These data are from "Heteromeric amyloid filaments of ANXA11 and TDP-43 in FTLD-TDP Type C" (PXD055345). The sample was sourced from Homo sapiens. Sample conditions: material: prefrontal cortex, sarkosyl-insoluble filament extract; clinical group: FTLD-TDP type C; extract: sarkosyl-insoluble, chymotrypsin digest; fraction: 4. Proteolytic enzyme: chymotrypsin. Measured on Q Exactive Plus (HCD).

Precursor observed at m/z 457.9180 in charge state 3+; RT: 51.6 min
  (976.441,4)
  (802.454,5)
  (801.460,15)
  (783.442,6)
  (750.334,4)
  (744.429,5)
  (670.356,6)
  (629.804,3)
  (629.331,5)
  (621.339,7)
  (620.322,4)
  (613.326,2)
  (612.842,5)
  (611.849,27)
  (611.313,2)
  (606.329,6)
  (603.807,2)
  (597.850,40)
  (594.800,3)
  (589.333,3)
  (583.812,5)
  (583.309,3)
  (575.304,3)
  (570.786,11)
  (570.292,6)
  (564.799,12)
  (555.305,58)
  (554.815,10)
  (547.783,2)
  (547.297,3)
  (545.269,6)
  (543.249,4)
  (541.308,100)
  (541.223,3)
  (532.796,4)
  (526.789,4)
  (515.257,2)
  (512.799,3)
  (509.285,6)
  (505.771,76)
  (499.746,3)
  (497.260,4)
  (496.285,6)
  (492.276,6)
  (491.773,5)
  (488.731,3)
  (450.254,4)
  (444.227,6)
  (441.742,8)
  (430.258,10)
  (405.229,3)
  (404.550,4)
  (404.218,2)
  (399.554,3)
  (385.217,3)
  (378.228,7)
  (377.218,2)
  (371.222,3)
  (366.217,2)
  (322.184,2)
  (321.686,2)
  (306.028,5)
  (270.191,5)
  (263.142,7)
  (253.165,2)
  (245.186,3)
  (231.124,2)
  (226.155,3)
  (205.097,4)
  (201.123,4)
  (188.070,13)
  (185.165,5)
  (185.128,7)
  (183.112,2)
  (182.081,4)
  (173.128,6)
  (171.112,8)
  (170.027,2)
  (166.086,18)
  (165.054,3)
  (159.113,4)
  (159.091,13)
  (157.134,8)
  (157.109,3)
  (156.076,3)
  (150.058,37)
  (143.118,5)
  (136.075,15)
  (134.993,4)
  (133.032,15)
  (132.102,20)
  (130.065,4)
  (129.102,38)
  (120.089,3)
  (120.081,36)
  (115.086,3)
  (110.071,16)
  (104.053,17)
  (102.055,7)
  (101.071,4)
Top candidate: RLPETREQVLM
Est. probability: 99%
Modified residues: none
Molecular formula: C58H102N18O18S
Calculated mass: 1370.7340 Da
Precursor error: -1.3 ppm
Matched intensity: 28%
Protein: Synaptic vesicle glycoprotein 2B (SV2B, Q7L1I2)
Observed mass: 1370.732 Da
Annotation: 150.058 y1 | 263.142 y2 | 270.191 b2 | 496.285 b4 | 377.218 b6++ | 441.742 b7++ | 505.771 b8++ | 555.305 b9++ | 611.849 b10++ | 253.165 b2-NH3 | 497.260 b8-NH3++ | 515.257 TREQ internal | 101.071 Q immonium | 102.055 E immonium | 104.053 M immonium